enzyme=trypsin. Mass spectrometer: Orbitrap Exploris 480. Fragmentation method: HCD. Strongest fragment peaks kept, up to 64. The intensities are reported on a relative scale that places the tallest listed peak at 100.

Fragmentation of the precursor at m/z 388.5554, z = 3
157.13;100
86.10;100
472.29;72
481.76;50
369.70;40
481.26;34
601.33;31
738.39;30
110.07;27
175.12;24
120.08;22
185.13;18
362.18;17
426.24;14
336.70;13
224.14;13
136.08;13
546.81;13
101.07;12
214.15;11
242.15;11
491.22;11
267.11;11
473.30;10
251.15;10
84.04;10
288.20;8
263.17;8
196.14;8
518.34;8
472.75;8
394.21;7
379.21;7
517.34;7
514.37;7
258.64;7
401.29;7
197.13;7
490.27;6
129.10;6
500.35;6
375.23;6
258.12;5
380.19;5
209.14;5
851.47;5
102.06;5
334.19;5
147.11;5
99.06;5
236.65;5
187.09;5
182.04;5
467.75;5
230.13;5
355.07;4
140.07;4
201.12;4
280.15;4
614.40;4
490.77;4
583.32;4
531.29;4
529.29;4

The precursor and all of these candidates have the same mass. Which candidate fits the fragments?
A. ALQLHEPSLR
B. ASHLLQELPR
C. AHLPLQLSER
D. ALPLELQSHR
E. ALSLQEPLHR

Choice A, ALQLHEPSLR. Count the b and y ions that match: 12 for A, 2 for B, 2 for C, 4 for D and 4 for E.

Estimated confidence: confident, 99%
Peak labels: 84.04 = immonium E-H2O | 86.10 = immonium L/I | 101.07 = immonium Q | 102.06 = immonium E | 110.07 = immonium H | 157.13 = a2 | 175.12 = y1 | 185.13 = b2 | 201.12 = internal SL | 214.15 = internal LQ-CO | 236.65 = y4^2 | 242.15 = internal LQ | 251.15 = internal LH | 267.11 = internal HE | 288.20 = y2 | 362.18 = internal LHE-H2O | 369.70 = y6^2 | 375.23 = y3 | 379.21 = internal QLH | 380.19 = internal LHE | 426.24 = y7^2 | 472.29 = y4 | 481.26 = y8-H2O^2 | 481.76 = y8-NH3^2 | 546.81 = y9^2 | 583.32 = y5-H2O | 601.33 = y5 | 738.39 = y6 | 851.47 = y7